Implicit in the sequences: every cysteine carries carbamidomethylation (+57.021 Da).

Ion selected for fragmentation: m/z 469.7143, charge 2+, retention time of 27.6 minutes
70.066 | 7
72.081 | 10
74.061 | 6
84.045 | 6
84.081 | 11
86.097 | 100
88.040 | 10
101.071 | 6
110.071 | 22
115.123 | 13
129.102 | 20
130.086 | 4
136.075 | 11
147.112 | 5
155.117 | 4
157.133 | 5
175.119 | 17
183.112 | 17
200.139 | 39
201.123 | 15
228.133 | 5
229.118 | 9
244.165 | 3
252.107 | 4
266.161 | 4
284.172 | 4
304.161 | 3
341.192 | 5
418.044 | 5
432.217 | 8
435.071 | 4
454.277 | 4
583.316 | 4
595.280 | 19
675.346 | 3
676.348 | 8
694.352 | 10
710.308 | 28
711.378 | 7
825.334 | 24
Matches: {"LDDYQER": 0.99}
Mods: none
Precursor mass error: -0.1 ppm
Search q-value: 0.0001
Protein: Caprin-1 (Caprin1, Q60865)
Organism: Mus musculus
Neutral mass: 937.414 Da
Residues whose order the peaks leave open: none
Fragment annotation:
  86.10 immonium L/I
  710.31 y5
  825.33 y6
  595.28 y4
  175.12 y1
  201.12 a2
  136.08 immonium Y
  88.04 immonium D
  229.12 b2
  432.22 y3
  101.07 immonium Q
  84.05 immonium E-H2O
  304.16 y2

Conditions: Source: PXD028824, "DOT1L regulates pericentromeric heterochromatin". Origin (species): Mus musculus. Sample details: material: embryonic stem cells. Digested with trypsin. The spectra were recorded on Q Exactive Plus.